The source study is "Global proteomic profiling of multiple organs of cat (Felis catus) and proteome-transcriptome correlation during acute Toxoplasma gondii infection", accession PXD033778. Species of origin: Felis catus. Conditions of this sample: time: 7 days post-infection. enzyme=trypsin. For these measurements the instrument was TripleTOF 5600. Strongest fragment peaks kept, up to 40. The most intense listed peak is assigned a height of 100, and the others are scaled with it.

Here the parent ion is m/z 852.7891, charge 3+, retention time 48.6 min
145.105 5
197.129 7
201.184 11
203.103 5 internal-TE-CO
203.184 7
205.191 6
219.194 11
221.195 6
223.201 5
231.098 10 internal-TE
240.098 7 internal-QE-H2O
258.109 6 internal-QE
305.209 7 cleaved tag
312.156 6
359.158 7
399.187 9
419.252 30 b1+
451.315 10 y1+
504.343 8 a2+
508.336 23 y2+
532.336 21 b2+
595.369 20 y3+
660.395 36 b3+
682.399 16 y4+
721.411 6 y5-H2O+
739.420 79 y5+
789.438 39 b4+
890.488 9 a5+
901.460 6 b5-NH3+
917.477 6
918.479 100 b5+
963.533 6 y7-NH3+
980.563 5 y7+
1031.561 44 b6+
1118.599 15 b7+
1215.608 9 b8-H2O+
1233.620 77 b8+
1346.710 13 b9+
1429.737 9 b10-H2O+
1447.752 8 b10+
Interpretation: [iTRAQ8plex]-NLQEEISDLTEQLGSSGK[iTRAQ8plex]
Assignment confidence: firm
Next best: none in contention
Modified residues: an iTRAQ 8-plex tag on the N-terminus and an iTRAQ 8-plex tag on K18
Molecular formula: C94[13C]14H182N28[15N]2O40
Calculated mass: 2555.3540 Da
Bond coverage: 16 of 17
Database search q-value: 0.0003
Source protein: Myosin-7 (MYH7, A0ABI7YM36)
Residues: 1504-1521
Taxon: Felis catus